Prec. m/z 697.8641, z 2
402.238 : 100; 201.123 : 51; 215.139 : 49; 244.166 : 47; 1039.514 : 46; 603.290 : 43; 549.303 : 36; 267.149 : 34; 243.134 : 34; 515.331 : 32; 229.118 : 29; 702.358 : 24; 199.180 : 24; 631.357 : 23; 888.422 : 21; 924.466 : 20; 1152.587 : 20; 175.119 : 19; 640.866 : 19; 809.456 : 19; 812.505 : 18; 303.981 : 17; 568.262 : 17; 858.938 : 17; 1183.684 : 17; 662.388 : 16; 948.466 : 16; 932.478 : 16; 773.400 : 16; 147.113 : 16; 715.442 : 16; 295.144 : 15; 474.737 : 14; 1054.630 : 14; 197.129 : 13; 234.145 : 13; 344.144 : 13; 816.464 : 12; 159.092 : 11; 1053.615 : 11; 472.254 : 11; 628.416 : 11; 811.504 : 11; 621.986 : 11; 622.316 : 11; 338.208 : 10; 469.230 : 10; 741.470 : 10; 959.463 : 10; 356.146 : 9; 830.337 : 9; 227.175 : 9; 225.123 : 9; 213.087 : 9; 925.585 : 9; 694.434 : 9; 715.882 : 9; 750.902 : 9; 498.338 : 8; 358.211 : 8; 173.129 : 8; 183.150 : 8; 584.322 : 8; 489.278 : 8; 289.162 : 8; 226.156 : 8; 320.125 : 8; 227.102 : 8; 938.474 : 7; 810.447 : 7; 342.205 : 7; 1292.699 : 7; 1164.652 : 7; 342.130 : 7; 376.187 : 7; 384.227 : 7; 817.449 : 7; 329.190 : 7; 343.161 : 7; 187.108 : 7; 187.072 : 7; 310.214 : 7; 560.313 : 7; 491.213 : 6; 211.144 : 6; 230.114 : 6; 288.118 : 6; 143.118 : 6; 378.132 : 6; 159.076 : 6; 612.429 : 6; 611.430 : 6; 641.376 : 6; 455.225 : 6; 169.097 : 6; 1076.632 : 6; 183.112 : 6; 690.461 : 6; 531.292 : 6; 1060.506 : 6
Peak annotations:
147.113 y1+
234.145 y2+
402.238 y4+
549.303 y5+
662.388 y6+
809.456 y7+
1039.514 y9+
1152.587 y10+
243.134 b2+
384.227 y4-H2O+
531.292 y5-H2O+
225.123 b2-H2O+
338.208 b3-H2O+
568.262 b5-H2O+
215.139 a2+
342.205 int LID
344.144 int IDD
358.211 int IFP
376.187 int DFI
378.132 int DDF
491.213 int IDDF
Proposed sequence: ELIDDFIFPASK (99%)
Chemical formula: C66H99N13O20 | Theoretical neutral mass: 1393.7129 Da | Intensity explained: 31% | Neutral mass: 1393.714 Da | Residues the ladder does not order: E1-L2, P9-A10

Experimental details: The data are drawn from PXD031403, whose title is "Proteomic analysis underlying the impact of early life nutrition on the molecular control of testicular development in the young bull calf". Material from Bos taurus was analysed. The sample: material: testes parenchyma. Digestion enzyme: trypsin. Fragmentation was carried out by HCD, with Q Exactive as the instrument.